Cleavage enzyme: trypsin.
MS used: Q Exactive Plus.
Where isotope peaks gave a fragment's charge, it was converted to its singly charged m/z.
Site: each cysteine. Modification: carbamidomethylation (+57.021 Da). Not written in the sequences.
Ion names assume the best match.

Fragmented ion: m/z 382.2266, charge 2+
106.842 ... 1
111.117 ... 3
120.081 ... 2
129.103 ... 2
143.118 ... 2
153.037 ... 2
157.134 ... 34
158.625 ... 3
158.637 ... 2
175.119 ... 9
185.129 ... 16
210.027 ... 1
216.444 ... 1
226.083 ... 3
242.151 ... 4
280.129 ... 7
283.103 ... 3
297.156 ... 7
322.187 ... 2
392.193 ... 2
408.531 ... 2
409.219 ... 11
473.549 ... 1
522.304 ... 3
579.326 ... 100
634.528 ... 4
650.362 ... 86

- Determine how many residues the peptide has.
  Residues: 7.

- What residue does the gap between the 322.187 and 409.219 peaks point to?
  Difference 87.032, in line with serine (S) (residue mass 87.032).

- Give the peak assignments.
  y5 579.326; y6 650.362; a2 157.134; b2 185.129; y3 409.219; y1 175.119; b3 242.151; y4 522.304; immonium F 120.081; y2 322.187; y3-NH3 392.193

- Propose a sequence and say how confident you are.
  IAGLSFR
Conf.: confident
Also possible: none close

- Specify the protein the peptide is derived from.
  DNA polymerase I (polA, P00582), residues 221 to 227.

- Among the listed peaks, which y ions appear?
  y1, y2, y3, y4, y5 and y6.

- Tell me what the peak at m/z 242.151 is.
  Assignment for m/z 242.151: b3, i.e. the first 3 residues (IAG), charge 1+.

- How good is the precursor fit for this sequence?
  -0.2 ppm, based on a calculated m/z of 382.2267.